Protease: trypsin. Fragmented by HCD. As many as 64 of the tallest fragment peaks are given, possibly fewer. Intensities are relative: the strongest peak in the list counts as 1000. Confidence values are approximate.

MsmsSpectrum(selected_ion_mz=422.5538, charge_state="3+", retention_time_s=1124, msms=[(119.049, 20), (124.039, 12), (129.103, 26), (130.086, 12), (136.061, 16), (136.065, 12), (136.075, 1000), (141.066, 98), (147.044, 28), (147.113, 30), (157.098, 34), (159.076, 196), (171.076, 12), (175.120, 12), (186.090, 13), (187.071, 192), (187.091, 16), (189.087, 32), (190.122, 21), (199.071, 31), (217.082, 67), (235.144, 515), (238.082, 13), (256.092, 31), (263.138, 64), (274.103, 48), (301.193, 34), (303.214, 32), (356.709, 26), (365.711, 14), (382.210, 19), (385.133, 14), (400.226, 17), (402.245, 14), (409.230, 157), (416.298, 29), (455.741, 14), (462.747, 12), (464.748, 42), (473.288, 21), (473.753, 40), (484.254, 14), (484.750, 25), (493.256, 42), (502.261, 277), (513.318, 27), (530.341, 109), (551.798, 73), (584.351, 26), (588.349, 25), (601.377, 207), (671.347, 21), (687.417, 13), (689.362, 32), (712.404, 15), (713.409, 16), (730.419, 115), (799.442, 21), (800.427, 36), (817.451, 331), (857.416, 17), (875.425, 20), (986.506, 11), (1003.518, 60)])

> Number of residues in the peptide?
Length: 11 residues.

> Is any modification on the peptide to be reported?
The answer is no.

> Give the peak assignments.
{"136.075": "Y immonium", "235.144": "a2", "817.451": "y7", "502.261": "y9 2+", "601.377": "y5", "159.076": "internal-GE-CO", "187.071": "internal-GE", "409.230": "y7 2+", "730.419": "y6", "530.341": "y4", "551.798": "y10 2+", "217.082": "internal-ES", "263.138": "b2", "1003.518": "y9", "274.103": "internal-GES", "464.748": "y8-H2O 2+", "493.256": "y9-H2O 2+", "473.753": "y8 2+", "800.427": "y7-NH3", "301.193": "y5 2+", "157.098": "internal-VG", "189.087": "internal-ES-CO", "303.214": "y2", "199.071": "internal-ES-H2O", "256.092": "internal-GES-H2O", "147.113": "y1", "416.298": "y3", "513.318": "y4-NH3", "584.351": "y5-NH3", "356.709": "y6-H2O 2+", "129.103": "y1-H2O", "799.442": "y7-H2O", "400.226": "y7-H2O 2+", "712.404": "y6-H2O", "365.711": "y6 2+", "130.086": "y1-NH3"}

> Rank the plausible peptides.
YVGESEANIRK, 99%

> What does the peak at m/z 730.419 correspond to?
The annotation at m/z 730.419 is y6, which stands for the last 6 residues (EANIRK), charge 1+.

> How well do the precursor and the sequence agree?
The calculated value is m/z 422.5543, and the resulting error is -1.3 ppm.

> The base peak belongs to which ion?
At m/z 136.075 the ion is Y immonium, which denotes the immonium ion of tyrosine.